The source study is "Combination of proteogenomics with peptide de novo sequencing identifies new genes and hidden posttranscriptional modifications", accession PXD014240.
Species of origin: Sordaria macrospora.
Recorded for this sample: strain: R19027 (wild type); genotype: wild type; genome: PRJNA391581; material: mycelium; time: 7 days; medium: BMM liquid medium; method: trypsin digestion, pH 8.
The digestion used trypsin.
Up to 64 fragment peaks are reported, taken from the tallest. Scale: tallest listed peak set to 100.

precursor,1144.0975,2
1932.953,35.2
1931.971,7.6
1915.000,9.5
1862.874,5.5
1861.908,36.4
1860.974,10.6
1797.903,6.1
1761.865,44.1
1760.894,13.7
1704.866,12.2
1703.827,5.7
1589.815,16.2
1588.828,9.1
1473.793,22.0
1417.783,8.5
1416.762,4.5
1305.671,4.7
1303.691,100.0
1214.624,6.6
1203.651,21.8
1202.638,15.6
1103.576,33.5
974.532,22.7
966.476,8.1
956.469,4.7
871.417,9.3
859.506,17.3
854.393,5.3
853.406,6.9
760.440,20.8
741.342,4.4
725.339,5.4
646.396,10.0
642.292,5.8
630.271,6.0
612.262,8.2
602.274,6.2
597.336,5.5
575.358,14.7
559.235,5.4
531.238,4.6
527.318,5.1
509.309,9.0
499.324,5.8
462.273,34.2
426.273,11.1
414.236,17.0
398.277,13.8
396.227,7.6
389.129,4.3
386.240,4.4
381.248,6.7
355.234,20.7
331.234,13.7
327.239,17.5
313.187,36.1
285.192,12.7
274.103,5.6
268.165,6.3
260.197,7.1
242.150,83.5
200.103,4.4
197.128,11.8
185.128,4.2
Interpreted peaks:
260.20	y2
331.23	y3
462.27	y4
575.36	y5
646.40	y6
760.44	y7
859.51	y8
974.53	y9
1103.58	y10
1202.64	y11
1303.69	y12
1416.76	y13
1473.79	y14
1588.83	y15
1760.89	y17
1861.91	y18
1932.95	y19
242.15	b3
355.23	b4
426.27	b5
527.32	b6
871.42	b10
509.31	b6-18
853.41	b10-18
854.39	b10-17
966.48	b11-18
327.24	a4
398.28	a5
499.32	a6
185.13	int(AL)
274.10	int(TGD)
389.13	int(TGDN(+0.98))
1203.65	y11 13C
Peptide call: GALIATGDN(+0.98)GITVEDVNAIMAIK
How sure: high, 98%
Modifications: deamidation on N9; Elemental formula: C98H167N25O35S; Precursor error: +1.2 ppm; Matched intensity: 68%; Cleavages seen: 18 of 22; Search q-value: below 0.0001; From protein: Glutamate dehydrogenase (SMACR_07546, A0A8S9A0U9); Location: 253-275; Precursor neutral mass: 2286.180 Da